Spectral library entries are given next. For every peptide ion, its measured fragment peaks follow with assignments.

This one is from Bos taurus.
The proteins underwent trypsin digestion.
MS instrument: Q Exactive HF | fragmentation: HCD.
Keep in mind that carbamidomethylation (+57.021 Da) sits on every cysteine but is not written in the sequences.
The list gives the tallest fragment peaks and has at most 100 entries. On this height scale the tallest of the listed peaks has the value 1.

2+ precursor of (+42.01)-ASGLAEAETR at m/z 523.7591
821.358|1.00;500.919|0.92;199.180|0.83
676.325|0.79 (y6);637.827|0.77;581.285|0.75
653.326|0.70;752.394|0.62;216.053|0.61
233.128|0.55;702.351|0.52;693.343|0.47
240.097|0.41 (b3-H2O);258.108|0.40 (b3);141.102|0.39
605.291|0.38 (y5);227.102|0.34;593.247|0.31
175.119|0.30 (y1);706.334|0.29;889.448|0.29
199.108|0.28;169.097|0.27;201.124|0.26
545.766|0.24;476.245|0.24 (y4);247.111|0.24
659.342|0.23;275.106|0.23;445.229|0.22
303.983|0.22;261.122|0.22;1023.415|0.21
488.747|0.20;642.271|0.20;216.026|0.19
147.113|0.19;342.202|0.19;276.166|0.19 (y2)
976.485|0.18;863.386|0.18;298.139|0.18
548.279|0.18;846.433|0.17 (y8);227.175|0.17
750.876|0.17;361.184|0.17;375.182|0.16
494.914|0.16;215.139|0.16;934.446|0.16
772.431|0.16;789.412|0.15 (y7);197.128|0.14
258.143|0.14;173.128|0.14;734.345|0.13
229.118|0.13;371.191|0.13 (b4);487.260|0.13
183.078|0.12 (b2-H2O);684.828|0.12;588.311|0.11
173.092|0.11 (a2);203.118|0.10;201.087|0.10 (b2)
157.133|0.10;385.222|0.10;663.314|0.09
736.253|0.09;173.055|0.09;248.159|0.09
572.291|0.09;1005.398|0.09;933.469|0.09 (y9)
421.152|0.08;688.351|0.08;286.139|0.08
729.386|0.08;213.160|0.08;515.256|0.08 (p-H2O 2+ iso1)
647.337|0.07;537.252|0.07;410.180|0.07
301.130|0.07;514.753|0.07 (p-H2O 2+);589.297|0.07
570.367|0.07;405.209|0.07 (y3);213.033|0.07
251.124|0.07;840.411|0.07;340.186|0.07
352.184|0.07;290.083|0.07;489.243|0.07
255.145|0.07;640.312|0.06;477.257|0.06
559.271|0.06
Match probability: 99%

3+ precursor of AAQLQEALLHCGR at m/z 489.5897
471.293|1.00;472.280|0.44;331.689|0.24
662.368|0.23;147.113|0.14;529.230|0.12 (y4)
303.971|0.12;248.162|0.10;581.296|0.10
661.372|0.10;565.316|0.08;331.188|0.08
642.315|0.07 (y5);533.270|0.07 (y9-H2O 2+);175.120|0.07 (y1)
564.317|0.07;533.763|0.07 (y9-NH3 2+);392.173|0.07 (y3)
213.033|0.07;304.013|0.07;654.335|0.07 (y11-NH3 2+)
598.816|0.06 (y10 2+);242.150|0.06;288.202|0.06
717.362|0.06;506.201|0.06;765.400|0.06
224.141|0.06;261.201|0.05;689.830|0.05
187.071|0.05;436.565|0.05;510.256|0.05
169.061|0.05;524.217|0.05;260.198|0.05
143.118|0.05;418.248|0.05;141.066|0.05
417.246|0.05;955.492|0.05 (y8);234.145|0.05
159.077|0.04;233.166|0.04;381.216|0.04
436.229|0.04;653.838|0.04 (y11-H2O 2+);826.442|0.04 (y7)
689.715|0.04;471.368|0.04;842.405|0.04
251.104|0.04;750.404|0.04;478.247|0.04 (y8 2+)
235.120|0.04;729.373|0.04;716.360|0.04
809.416|0.04 (y7-NH3);343.200|0.04;200.105|0.04
214.155|0.03;605.278|0.03;755.400|0.03 (y6)
881.442|0.03;728.363|0.03;225.123|0.03
496.219|0.03;349.153|0.03;270.110|0.03
217.134|0.03;229.120|0.03;197.128|0.03
542.272|0.03 (y9 2+);361.606|0.03;500.774|0.03
409.254|0.03;246.131|0.03
Match probability: 99%

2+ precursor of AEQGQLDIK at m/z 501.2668
244.166|1.00;173.092|0.23 (a2);673.389|0.22 (y6)
784.421|0.18 (y7-NH3);260.197|0.17 (y2);201.087|0.14 (b2)
226.155|0.13;147.113|0.12 (y1);801.450|0.11 (y7)
297.120|0.08;375.225|0.08 (y3);392.222|0.07 (y7-H2O 2+)
155.082|0.06;216.302|0.06;488.308|0.06 (y4)
524.247|0.05;258.145|0.04;525.232|0.04
783.438|0.04 (y7-H2O);357.252|0.04;789.434|0.04
240.098|0.03;201.121|0.03;772.398|0.03
186.088|0.03 (internal QG);542.255|0.02;414.198|0.02 (internal GQLD)
329.146|0.02 (b3);616.366|0.02 (y5);355.197|0.02
251.150|0.02;443.750|0.02;223.156|0.02
314.145|0.02 (internal QGQ);157.097|0.02;788.434|0.02
545.286|0.02;912.478|0.02 (y8-H2O);365.180|0.02
535.272|0.02;303.993|0.02;653.361|0.02
675.329|0.02;410.205|0.01;175.119|0.01
527.284|0.01;184.108|0.01;212.103|0.01
484.247|0.01;425.178|0.01;534.769|0.01
382.207|0.01;656.365|0.01 (y6-NH3);357.175|0.01 (internal QLD)
599.343|0.01 (y5-NH3);227.138|0.01;229.118|0.01 (internal LD)
386.698|0.01;216.277|0.01;201.067|0.01
767.398|0.01;492.254|0.01
Match probability: 99%